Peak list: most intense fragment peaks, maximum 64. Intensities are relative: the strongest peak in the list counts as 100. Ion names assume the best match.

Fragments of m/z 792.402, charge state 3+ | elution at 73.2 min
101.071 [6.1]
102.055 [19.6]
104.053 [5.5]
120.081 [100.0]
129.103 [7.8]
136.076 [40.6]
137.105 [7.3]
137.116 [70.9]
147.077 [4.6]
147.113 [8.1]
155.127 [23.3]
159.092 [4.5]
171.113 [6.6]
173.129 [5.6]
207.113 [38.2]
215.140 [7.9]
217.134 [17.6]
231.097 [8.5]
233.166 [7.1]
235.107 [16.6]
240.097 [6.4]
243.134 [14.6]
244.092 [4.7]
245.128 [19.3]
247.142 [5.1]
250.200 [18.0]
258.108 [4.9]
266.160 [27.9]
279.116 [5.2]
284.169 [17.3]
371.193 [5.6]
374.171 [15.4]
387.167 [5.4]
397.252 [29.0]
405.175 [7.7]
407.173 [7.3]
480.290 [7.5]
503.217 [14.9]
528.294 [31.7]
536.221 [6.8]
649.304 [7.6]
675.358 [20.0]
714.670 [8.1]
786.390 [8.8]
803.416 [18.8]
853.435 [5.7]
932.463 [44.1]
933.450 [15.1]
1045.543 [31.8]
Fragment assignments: 155.127: y1 +K(+8.01); 284.169: y2 +E; 397.252: y3 +I; 528.294: y4 +M; 675.358: y5 +F; 803.416: y6 +Q; 932.463: y7 +E; 1045.543: y8 +L; 250.200: b2 +LK(+8.01); 480.290: b4 +TE; 137.116: y1-H2O; 266.160: y2-H2O; 786.390: prec-H2O 3+; 207.113: int. SF-CO; 215.140: int. LE-CO; 217.134: int. PF-CO; 231.097: int. TE; 235.107: int. SF; 240.097: int. EQ-H2O; 243.134: int. LE; 244.092: int. EN; 245.128: int. PF; 258.108: int. EQ; 279.116: int. FM; 371.193: int. LEQ; 374.171: int. EPF; 387.167: int. EQF-H2O; 405.175: int. EQF; 407.173: int. QFM; 101.071: imm Q; 102.055: imm E; 104.053: imm M; 120.081: imm F
ID: LK(+8.01)TEPFEENSFLEQFMIEK(+8.01)
Confidence: 99%
Elemental formula: C96[13C]12H163N19[15N]4O34S | Theoretical neutral mass: 2374.1737 Da | Bond coverage: 10 of 18 | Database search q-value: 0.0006 | Protein match: Non-homologous end-joining factor 1 (NHEJ1, Q9H9Q4) | Precursor neutral mass: 2374.184 Da

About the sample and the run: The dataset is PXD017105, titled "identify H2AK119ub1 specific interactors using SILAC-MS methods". Sample species: Homo sapiens. Conditions of this sample: strain: HEK293T; material: nuclear extract pull-down; extract: mononucleosome pull-down, in-gel digest; bait: H2AK119ub1 mononucleosome and unmodified H2A mononucleosome mixed. Protein digestion was performed with trypsin. Tandem mass spectra were obtained on Q Exactive by means of HCD fragmentation.